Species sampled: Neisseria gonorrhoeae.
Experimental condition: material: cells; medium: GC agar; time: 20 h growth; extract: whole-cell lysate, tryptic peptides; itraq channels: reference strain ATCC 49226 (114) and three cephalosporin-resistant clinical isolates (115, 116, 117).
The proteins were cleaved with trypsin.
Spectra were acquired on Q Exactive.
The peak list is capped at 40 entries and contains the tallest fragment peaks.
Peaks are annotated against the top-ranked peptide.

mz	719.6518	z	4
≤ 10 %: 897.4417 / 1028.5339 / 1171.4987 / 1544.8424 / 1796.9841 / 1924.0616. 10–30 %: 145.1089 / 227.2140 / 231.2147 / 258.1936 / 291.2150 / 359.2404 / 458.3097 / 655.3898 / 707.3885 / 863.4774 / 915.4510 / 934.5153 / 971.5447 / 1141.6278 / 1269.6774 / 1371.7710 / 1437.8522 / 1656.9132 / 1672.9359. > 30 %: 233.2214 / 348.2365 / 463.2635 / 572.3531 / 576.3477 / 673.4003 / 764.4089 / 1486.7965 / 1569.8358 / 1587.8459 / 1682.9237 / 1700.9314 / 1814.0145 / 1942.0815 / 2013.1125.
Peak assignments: [(291.22, "y1+ +K[iTRAQ4plex]"), (348.24, "y2+ +G"), (463.26, "y3+ +N[Deamidated]"), (576.35, "y4+ +L"), (707.39, "y5+ +M"), (764.41, "y6+ +G"), (863.48, "y7+ +V"), (934.52, "y8+ +A"), (258.19, "b1+ +[iTRAQ4plex]-L"), (359.24, "b2+ +T"), (458.31, "b3+ +V"), (572.35, "b4+ +N"), (673.40, "b5+ +T"), (1371.77, "b10+"), (1486.80, "b11+ +D"), (1587.85, "b12+ +T"), (1700.93, "b13+ +L"), (1814.01, "b14+ +L"), (1942.08, "b15+ +Q"), (971.54, "b15++"), (2013.11, "b16+ +A"), (655.39, "b5-H2O+"), (1569.84, "b12-H2O+"), (1682.92, "b13-H2O+"), (1796.98, "b14-NH3+"), (1924.06, "b15-H2O+"), (1141.63, "b19-H2O++"), (1672.94, "a13+"), (145.11, "intact tag")]
Top hit: [iTRAQ4plex]-LTVNTPAEEK[iTRAQ4plex]DTLLQAVGMLN[Deamidated]GK[iTRAQ4plex] - 99%
Modifications: an iTRAQ 4-plex tag on the N-terminus, an iTRAQ 4-plex tag on K10, deamidation on N21 and an iTRAQ 4-plex tag on K23
Precursor mass error: +1.5 ppm
Bonds covered: 18 of 22
Residues whose order the peaks leave open: P6-K10